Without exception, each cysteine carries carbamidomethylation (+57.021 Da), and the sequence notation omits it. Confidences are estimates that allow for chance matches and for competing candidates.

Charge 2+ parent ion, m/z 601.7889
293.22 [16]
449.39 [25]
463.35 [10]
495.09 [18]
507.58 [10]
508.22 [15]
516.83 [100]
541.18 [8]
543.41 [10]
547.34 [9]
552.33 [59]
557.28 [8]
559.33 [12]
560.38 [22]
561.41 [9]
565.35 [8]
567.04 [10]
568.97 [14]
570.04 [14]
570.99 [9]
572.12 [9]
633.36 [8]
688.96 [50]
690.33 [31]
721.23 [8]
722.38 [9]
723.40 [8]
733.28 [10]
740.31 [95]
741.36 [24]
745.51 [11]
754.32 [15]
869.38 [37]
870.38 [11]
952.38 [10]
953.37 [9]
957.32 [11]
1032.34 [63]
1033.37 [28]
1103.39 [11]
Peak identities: {"y4": 449.39, "y6 +YQ": 740.31, "y7 +E": 869.38, "y8 +Y": 1032.34, "y8++": 516.83, "y9 +A": 1103.39, "y9++": 552.33, "b4": 463.35, "b6 +YQ": 754.32, "y5-H2O": 559.33, "y6-H2O": 722.38, "y6 isotope": 741.36, "y7 isotope": 870.38, "y8 isotope": 1033.37}
Candidate peptides:
1) VAYEYQSNTK (confidence 99%)
Modifications: none | Mass error: +1.4 ppm | Backbone bonds with an ion: 5 of 9 | Residues whose order the peaks leave open: Y5-Q6, S7-K10

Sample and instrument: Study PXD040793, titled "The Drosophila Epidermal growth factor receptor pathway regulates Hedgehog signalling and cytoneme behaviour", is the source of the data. The analysed material came from Drosophila melanogaster. Conditions of this sample: material: whole larvae; genotype: act-Gal4, Gal80ts > UAS-Ihog-RFP; treatment: RFP-Trap pull-down of Ihog-RFP; time: 18 h transgene expression; extract: RFP-Trap immunoprecipitate. Proteolysis was carried out with trypsin. The fragmentation method was CID, and the measurements were made on LTQ Orbitrap Velos. Fragment m/z values are accurate only to about 0.5.